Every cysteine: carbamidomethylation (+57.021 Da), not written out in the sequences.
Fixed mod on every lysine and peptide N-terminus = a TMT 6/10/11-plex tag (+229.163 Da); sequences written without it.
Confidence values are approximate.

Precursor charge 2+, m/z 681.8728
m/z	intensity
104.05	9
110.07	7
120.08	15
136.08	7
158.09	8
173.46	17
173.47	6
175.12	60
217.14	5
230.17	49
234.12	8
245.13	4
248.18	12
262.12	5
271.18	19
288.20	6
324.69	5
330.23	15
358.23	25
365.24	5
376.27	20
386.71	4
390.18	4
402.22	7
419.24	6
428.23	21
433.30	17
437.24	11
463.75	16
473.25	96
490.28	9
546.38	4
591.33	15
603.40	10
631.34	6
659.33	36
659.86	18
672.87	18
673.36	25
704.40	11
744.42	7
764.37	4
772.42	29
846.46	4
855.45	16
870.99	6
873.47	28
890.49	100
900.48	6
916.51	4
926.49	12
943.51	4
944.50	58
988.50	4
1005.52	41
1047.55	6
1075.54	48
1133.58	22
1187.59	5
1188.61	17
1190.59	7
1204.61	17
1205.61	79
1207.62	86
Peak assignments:
- y1 +R, 175.12
- y2 +I, 288.20
- y3 +M, 419.24
- y4 +A, 490.28
- y5 +T, 591.33
- y7 +WI, 890.49
- y8 +D, 1005.52
- b1 +Q, 358.23
- b2 +D, 473.25
- b3 +W, 659.33
- b4 +I, 772.42
- b5 +T, 873.47
- b6 +A, 944.50
- b7 +M, 1075.54
- y1-NH3, 158.09
- y2-NH3, 271.18
- y3-NH3, 402.22
- y7-NH3^2, 437.24
- y8-NH3, 988.50
- b5-H2O, 855.45
- b6-H2O, 926.49
- a1, 330.23
- a3, 631.34
- a4, 744.42
- a6, 916.51
- a7, 1047.55
- precursor-H2O^2, 672.87
- precursor-NH3^2, 673.36
- int MI-CO, 217.14
- int MI, 245.13
- imm(M), 104.05
- whole tag, 230.17
Top candidate: QDWITAMIR
ID confidence: 0.99
Modifications: only the fixed ones
Chemical formula: C58[13C]4H100N15[15N]O16S
Theoretical neutral mass: 1361.7328 Da
Share of listed intensity explained: 62%
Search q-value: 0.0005
Protein match: Importin-95 (CTHT_0012280, G0S143)
Location: 832-840

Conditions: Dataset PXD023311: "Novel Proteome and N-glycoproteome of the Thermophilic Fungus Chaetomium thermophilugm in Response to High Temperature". Sample source (organism): Thermochaetoides thermophila. Experimental condition: strain: CGMCC 3.17990; material: mycelium; medium: CCM medium; time: 3 days growth; temperature: 30, 50 and 55 °C mixed in one TMT set; fraction: 5. Proteolytic enzyme: trypsin. The peptide ions were fragmented by HCD; the mass spectrometer was Q Exactive Plus.